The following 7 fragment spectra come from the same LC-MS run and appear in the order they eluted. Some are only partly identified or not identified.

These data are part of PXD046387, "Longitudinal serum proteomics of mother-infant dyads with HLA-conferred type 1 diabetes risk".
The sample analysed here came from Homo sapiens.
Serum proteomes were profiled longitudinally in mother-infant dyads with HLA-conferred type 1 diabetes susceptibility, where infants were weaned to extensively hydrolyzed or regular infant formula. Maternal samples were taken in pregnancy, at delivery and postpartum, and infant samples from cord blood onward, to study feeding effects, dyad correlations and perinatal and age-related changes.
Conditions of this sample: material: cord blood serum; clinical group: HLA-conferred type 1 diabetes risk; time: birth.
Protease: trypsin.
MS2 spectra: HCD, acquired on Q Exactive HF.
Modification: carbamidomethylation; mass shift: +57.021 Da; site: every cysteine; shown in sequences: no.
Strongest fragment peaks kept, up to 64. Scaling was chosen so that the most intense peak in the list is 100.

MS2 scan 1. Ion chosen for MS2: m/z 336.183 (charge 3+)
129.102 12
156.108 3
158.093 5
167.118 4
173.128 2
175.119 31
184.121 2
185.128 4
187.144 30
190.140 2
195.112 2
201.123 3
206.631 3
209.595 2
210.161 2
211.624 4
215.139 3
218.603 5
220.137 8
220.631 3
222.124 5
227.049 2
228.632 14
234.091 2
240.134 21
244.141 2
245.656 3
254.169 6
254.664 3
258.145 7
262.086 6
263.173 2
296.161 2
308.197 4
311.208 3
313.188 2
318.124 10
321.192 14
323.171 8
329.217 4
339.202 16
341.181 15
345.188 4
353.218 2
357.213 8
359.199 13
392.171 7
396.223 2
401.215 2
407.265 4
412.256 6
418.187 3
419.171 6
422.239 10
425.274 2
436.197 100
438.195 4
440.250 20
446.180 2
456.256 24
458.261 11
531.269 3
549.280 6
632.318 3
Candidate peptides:
- EKVTITCR, probability 99%
Assigned peaks:
129.102 12 n/a
156.108 3 n/a
158.093 5 y1-NH3
167.118 4 n/a
173.128 2 int VT-CO
175.119 31 y1
184.121 2 n/a
185.128 4 n/a
187.144 30 int TI-CO
190.140 2 n/a
195.112 2 n/a
201.123 3 int VT
206.631 3 n/a
209.595 2 y3-H2O++
210.161 2 n/a
211.624 4 n/a
215.139 3 int TI
218.603 5 y3++
220.137 8 n/a
220.631 3 b4-H2O++
222.124 5 n/a
227.049 2 n/a
228.632 14 n/a
234.091 2 int TC-CO
240.134 21 b2-H2O
244.141 2 n/a
245.656 3 n/a
254.169 6 n/a
254.664 3 n/a
258.145 7 b2
262.086 6 int TC
263.173 2 n/a
296.161 2 n/a
308.197 4 n/a
311.208 3 n/a
313.188 2 n/a
318.124 10 y2-NH3
321.192 14 n/a
323.171 8 n/a
329.217 4 a3
339.202 16 b3-H2O
341.181 15 n/a
345.188 4 n/a
353.218 2 n/a
357.213 8 b3
359.199 13 n/a
392.171 7 n/a
396.223 2 n/a
401.215 2 n/a
407.265 4 n/a
412.256 6 n/a
418.187 3 y3-H2O
419.171 6 y3-NH3
422.239 10 n/a
425.274 2 n/a
436.197 100 y3
438.195 4 n/a
440.250 20 b4-H2O
446.180 2 n/a
456.256 24 n/a
458.261 11 b4
531.269 3 y4-H2O
549.280 6 y4
632.318 3 y5-H2O

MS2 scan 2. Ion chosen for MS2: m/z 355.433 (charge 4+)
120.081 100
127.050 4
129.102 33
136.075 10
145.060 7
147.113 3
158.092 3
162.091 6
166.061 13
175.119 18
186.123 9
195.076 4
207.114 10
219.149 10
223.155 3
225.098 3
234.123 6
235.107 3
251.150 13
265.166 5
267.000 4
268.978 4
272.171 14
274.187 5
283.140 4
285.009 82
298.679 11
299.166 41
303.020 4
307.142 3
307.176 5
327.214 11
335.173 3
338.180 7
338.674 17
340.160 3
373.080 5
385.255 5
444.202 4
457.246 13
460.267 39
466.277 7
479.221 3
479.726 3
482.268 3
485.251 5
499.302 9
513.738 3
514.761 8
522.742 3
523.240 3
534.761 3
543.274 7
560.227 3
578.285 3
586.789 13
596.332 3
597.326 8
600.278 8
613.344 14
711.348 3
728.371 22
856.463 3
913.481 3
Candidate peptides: no peptide assigned

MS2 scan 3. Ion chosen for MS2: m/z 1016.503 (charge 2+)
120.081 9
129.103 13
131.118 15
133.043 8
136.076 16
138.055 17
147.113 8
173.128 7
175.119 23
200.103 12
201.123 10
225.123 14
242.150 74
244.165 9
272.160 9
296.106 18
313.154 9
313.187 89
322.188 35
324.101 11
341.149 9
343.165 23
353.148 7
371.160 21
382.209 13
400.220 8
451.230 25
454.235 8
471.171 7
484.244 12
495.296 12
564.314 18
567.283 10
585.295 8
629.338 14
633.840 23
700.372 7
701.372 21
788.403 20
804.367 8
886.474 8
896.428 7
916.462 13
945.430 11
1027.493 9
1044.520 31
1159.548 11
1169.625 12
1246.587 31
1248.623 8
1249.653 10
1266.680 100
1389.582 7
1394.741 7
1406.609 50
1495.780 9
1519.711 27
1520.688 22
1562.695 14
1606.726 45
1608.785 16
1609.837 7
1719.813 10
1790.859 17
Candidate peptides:
- IQALSLCSDQQSHLEFR, probability 99%
Assigned peaks:
120.081 9 imm. F
129.103 13 n/a
131.118 15 n/a
133.043 8 imm. C(cam)
136.076 16 n/a
138.055 17 n/a
147.113 8 n/a
173.128 7 int LS-CO
175.119 23 y1
200.103 12 int QA
201.123 10 int LS
225.123 14 b2-NH3
242.150 74 b2
244.165 9 n/a
272.160 9 int ALS
296.106 18 n/a
313.154 9 n/a
313.187 89 b3
322.188 35 y2
324.101 11 n/a
341.149 9 n/a
343.165 23 n/a
353.148 7 n/a
371.160 21 n/a
382.209 13 n/a
400.220 8 int QALS
451.230 25 y3
454.235 8 n/a
471.171 7 n/a
484.244 12 n/a
495.296 12 b5-H2O
564.314 18 y4
567.283 10 n/a
585.295 8 n/a
629.338 14 n/a
633.840 23 n/a
700.372 7 n/a
701.372 21 y5
788.403 20 y6
804.367 8 n/a
886.474 8 n/a
896.428 7 n/a
916.462 13 y7
945.430 11 n/a
1027.493 9 y8-NH3
1044.520 31 y8
1159.548 11 y9
1169.625 12 n/a
1246.587 31 y10
1248.623 8 n/a
1249.653 10 n/a
1266.680 100 n/a
1389.582 7 y11-NH3
1394.741 7 n/a
1406.609 50 y11
1495.780 9 n/a
1519.711 27 n/a
1520.688 22 n/a
1562.695 14 n/a
1606.726 45 y13
1608.785 16 n/a
1609.837 7 n/a
1719.813 10 y14
1790.859 17 y15

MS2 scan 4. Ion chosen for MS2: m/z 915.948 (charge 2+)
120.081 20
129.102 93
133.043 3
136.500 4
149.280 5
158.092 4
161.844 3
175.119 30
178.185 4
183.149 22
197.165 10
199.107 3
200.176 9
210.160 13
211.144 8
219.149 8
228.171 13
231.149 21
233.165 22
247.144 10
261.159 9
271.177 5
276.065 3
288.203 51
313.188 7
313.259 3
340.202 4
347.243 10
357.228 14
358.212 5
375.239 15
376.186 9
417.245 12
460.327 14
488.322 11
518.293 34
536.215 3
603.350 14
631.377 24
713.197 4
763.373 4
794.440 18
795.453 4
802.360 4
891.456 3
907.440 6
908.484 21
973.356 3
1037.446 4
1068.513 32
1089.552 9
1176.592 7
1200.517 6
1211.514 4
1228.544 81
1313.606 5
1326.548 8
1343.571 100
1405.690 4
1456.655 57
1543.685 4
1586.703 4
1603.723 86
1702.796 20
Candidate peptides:
- KVFLDCCNYITELR, probability 99%
Assigned peaks:
120.081 20 imm. F
129.102 93 n/a
133.043 3 imm. C(cam)
136.500 4 n/a
149.280 5 n/a
158.092 4 y1-NH3
161.844 3 n/a
175.119 30 y1
178.185 4 n/a
183.149 22 n/a
197.165 10 n/a
199.107 3 n/a
200.176 9 a2
210.160 13 b2-H2O
211.144 8 b2-NH3
219.149 8 int VF-CO
228.171 13 b2
231.149 21 n/a
233.165 22 int FL-CO
247.144 10 int VF
261.159 9 int FL
271.177 5 y2-NH3
276.065 3 int DC
288.203 51 y2
313.188 7 n/a
313.259 3 n/a
340.202 4 n/a
347.243 10 a3
357.228 14 b3-H2O
358.212 5 b3-NH3
375.239 15 b3
376.186 9 int FLD
417.245 12 y3
460.327 14 a4
488.322 11 b4
518.293 34 y4
536.215 3 int FLDC
603.350 14 b5
631.377 24 y5
713.197 4 n/a
763.373 4 b6
794.440 18 y6
795.453 4 n/a
802.360 4 y12++
891.456 3 y7-NH3
907.440 6 prec-NH3++
908.484 21 y7
973.356 3 n/a
1037.446 4 b8
1068.513 32 y8
1089.552 9 n/a
1176.592 7 n/a
1200.517 6 b9
1211.514 4 y9-NH3
1228.544 81 y9
1313.606 5 b10
1326.548 8 y10-NH3
1343.571 100 y10
1405.690 4 n/a
1456.655 57 y11
1543.685 4 b12
1586.703 4 y12-NH3
1603.723 86 y12
1702.796 20 y13

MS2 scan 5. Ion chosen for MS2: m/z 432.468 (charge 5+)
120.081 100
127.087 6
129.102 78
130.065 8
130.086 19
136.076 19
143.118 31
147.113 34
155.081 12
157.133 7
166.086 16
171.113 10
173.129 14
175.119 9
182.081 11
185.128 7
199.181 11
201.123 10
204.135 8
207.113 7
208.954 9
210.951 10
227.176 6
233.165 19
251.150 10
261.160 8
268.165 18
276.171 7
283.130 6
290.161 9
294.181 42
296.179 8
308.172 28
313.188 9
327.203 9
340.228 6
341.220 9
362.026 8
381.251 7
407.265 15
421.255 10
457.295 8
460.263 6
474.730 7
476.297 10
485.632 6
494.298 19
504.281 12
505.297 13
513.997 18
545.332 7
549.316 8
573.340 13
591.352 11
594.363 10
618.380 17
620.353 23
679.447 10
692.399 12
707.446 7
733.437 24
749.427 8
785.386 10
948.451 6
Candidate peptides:
- GLHLQALKPTKPGLLPSLFK, probability 99%
Assigned peaks:
120.081 100 imm. F
127.087 6 int PG-CO
129.102 78 y1-H2O
130.065 8 n/a
130.086 19 y1-NH3
136.076 19 n/a
143.118 31 a2
147.113 34 y1
155.081 12 int PG
157.133 7 int AL-CO
166.086 16 n/a
171.113 10 b2
173.129 14 int SL-CO
175.119 9 n/a
182.081 11 n/a
185.128 7 int AL
199.181 11 int LL-CO
201.123 10 int SL
204.135 8 y3++
207.113 7 n/a
208.954 9 n/a
210.951 10 n/a
227.176 6 int LL
233.165 19 int LF-CO
251.150 10 int LH
261.160 8 int LF
268.165 18 int PGL
276.171 7 y2-H2O
283.130 6 n/a
290.161 9 b3-H2O
294.181 42 y2
296.179 8 y5++
308.172 28 b3
313.188 9 int LQA
327.203 9 int KPT
340.228 6 n/a
341.220 9 n/a
362.026 8 n/a
381.251 7 int PGLL
407.265 15 y3
421.255 10 b4
457.295 8 n/a
460.263 6 n/a
474.730 7 n/a
476.297 10 n/a
485.632 6 b14+++
494.298 19 y4
504.281 12 n/a
505.297 13 n/a
513.997 18 n/a
545.332 7 n/a
549.316 8 b5
573.340 13 y5-H2O
591.352 11 y5
594.363 10 b11++
618.380 17 n/a
620.353 23 b6
679.447 10 n/a
692.399 12 n/a
707.446 7 n/a
733.437 24 b7
749.427 8 n/a
785.386 10 n/a
948.451 6 n/a

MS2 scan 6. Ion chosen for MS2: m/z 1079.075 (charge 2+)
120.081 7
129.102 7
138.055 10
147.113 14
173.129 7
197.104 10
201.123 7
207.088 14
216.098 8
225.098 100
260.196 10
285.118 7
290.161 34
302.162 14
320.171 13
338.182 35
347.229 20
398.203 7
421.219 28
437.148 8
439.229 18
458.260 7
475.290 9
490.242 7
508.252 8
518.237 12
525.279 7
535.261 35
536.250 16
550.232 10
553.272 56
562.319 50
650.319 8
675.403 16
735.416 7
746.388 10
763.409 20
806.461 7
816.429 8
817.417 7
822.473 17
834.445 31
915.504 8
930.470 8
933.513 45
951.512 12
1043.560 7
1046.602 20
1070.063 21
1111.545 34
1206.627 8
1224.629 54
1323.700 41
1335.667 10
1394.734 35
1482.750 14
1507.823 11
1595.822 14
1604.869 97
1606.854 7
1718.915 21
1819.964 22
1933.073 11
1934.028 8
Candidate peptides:
- HSITNPLAVLCEFISQSIK, probability 99%
Assigned peaks:
120.081 7 imm. F
129.102 7 y1-H2O
138.055 10 n/a
147.113 14 y1
173.129 7 int SI-CO
197.104 10 a2
201.123 7 int SI
207.088 14 b2-H2O
216.098 8 int TN
225.098 100 b2
260.196 10 y2
285.118 7 n/a
290.161 34 n/a
302.162 14 n/a
320.171 13 b3-H2O
338.182 35 b3
347.229 20 y3
398.203 7 n/a
421.219 28 b4-H2O
437.148 8 int CEF
439.229 18 b4
458.260 7 y4-NH3
475.290 9 y4
490.242 7 n/a
508.252 8 n/a
518.237 12 n/a
525.279 7 a5
535.261 35 b5-H2O
536.250 16 b5-NH3
550.232 10 int LCEF
553.272 56 b5
562.319 50 y5
650.319 8 b6
675.403 16 y6
735.416 7 a7
746.388 10 b7-NH3
763.409 20 b7
806.461 7 n/a
816.429 8 b8-H2O
817.417 7 b8-NH3
822.473 17 y7
834.445 31 b8
915.504 8 b9-H2O
930.470 8 n/a
933.513 45 b9
951.512 12 y8
1043.560 7 n/a
1046.602 20 b10
1070.063 21 prec-H2O++
1111.545 34 y9
1206.627 8 b11
1224.629 54 y10
1323.700 41 y11
1335.667 10 b12
1394.734 35 y12
1482.750 14 b13
1507.823 11 y13
1595.822 14 b14
1604.869 97 y14
1606.854 7 n/a
1718.915 21 y15
1819.964 22 y16
1933.073 11 n/a
1934.028 8 n/a

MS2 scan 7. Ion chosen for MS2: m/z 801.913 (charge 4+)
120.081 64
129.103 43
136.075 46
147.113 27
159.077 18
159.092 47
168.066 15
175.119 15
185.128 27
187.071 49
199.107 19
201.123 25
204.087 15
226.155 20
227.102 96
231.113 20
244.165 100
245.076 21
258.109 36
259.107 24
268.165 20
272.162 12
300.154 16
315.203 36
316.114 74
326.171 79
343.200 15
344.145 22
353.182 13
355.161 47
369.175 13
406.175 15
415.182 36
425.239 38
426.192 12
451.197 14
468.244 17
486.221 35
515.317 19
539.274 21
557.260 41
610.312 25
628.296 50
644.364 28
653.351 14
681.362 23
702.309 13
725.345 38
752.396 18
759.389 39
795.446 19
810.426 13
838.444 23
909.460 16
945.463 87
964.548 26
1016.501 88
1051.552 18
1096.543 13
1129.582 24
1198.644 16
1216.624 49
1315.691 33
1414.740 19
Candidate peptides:
- ADEVAAAPEQIAADIPEVVVSLAWDESLAPK, probability 99%
Assigned peaks:
120.081 64 n/a
129.103 43 y1-H2O
136.075 46 n/a
147.113 27 y1
159.077 18 a2
159.092 47 imm. W
168.066 15 n/a
175.119 15 n/a
185.128 27 int IA
187.071 49 b2
199.107 19 int PE-CO
201.123 25 int SL
204.087 15 n/a
226.155 20 y2-H2O
227.102 96 int PE
231.113 20 n/a
244.165 100 y2
245.076 21 int DE
258.109 36 int EQ
259.107 24 n/a
268.165 20 n/a
272.162 12 int SLA
300.154 16 int EVA
315.203 36 y3
316.114 74 b3
326.171 79 int DIP
343.200 15 n/a
344.145 22 int DEV
353.182 13 n/a
355.161 47 int PEQ
369.175 13 int AAPE
406.175 15 n/a
415.182 36 b4
425.239 38 int PEVV
426.192 12 n/a
451.197 14 n/a
468.244 17 int PEQI
486.221 35 b5
515.317 19 y5
539.274 21 n/a
557.260 41 b6
610.312 25 n/a
628.296 50 b7
644.364 28 y6
653.351 14 n/a
681.362 23 n/a
702.309 13 n/a
725.345 38 b8
752.396 18 n/a
759.389 39 y7
795.446 19 n/a
810.426 13 n/a
838.444 23 n/a
909.460 16 n/a
945.463 87 y8
964.548 26 n/a
1016.501 88 y9
1051.552 18 n/a
1096.543 13 n/a
1129.582 24 y10
1198.644 16 n/a
1216.624 49 y11
1315.691 33 y12
1414.740 19 y13